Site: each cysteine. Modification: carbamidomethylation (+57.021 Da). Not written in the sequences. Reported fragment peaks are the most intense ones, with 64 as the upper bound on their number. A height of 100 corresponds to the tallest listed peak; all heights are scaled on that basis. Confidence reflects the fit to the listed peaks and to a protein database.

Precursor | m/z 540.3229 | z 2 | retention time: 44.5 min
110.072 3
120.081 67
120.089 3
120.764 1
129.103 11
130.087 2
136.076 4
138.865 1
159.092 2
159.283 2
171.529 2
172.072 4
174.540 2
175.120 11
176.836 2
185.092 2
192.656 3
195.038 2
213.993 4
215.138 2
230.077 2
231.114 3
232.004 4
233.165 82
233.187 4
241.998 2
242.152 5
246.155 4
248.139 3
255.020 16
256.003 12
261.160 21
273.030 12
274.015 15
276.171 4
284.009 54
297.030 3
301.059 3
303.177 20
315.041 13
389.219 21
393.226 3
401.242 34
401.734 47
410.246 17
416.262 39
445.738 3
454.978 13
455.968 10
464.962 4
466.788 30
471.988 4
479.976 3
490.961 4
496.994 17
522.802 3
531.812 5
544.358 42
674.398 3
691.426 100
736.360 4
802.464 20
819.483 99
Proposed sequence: FLQFKLGAR
Chance of being right: 99%
PTMs: none; Matched intensity: 68%; Cleavages seen: 8 of 8; Protein: Large ribosomal subunit protein mL46 (MRPL46, Q9H2W6); Protein positions: 128-136; Organism: Homo sapiens; Neutral mass: 1078.631 Da
Peak annotations: 175.120: y1+, 246.155: y2+, 303.177: y3+, 416.262: y4+, 544.358: y5+, 691.426: y6+, 819.483: y7+, 410.246: y7++, 466.788: y8++, 261.160: b2+, 389.219: b3+, 674.398: y6-NH3+, 802.464: y7-NH3+, 401.734: y7-NH3++, 233.165: a2+, 531.812: precursor-NH3++, 242.152: int. LQ, 276.171: int. FK, 120.081: immonium F

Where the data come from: Sample: Homo sapiens. Protein digestion was performed with trypsin. The technique used to fragment the peptides was HCD.